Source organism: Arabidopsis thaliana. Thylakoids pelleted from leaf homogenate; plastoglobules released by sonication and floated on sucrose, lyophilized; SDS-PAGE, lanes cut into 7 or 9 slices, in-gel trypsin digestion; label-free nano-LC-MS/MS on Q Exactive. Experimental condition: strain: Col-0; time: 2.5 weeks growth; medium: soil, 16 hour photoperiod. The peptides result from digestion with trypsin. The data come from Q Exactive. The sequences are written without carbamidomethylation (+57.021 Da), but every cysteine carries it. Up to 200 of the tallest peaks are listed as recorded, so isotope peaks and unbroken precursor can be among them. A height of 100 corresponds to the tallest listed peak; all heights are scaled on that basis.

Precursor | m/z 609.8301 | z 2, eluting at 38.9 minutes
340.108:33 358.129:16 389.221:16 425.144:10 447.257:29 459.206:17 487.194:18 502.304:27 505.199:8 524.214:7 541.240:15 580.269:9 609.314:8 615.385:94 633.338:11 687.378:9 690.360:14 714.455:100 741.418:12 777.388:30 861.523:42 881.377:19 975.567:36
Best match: ENNFVILDVR (very strong)
Chemical formula: C54H87N15O17; Monoisotopic mass: 1217.6404 Da; Error: +4.3 ppm; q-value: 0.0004; Protein: Rhodanese-like domain-containing protein 14, chloroplastic (At4g27700, Q94A65); Protein positions: 88-97; Measured neutral mass: 1217.646 Da
Labelled peaks: 358.13 b3, 389.22 y3, 487.19 b4-H2O, 502.30 y4, 505.20 b4, 615.39 y5, 714.46 y6, 861.52 y7, 975.57 y8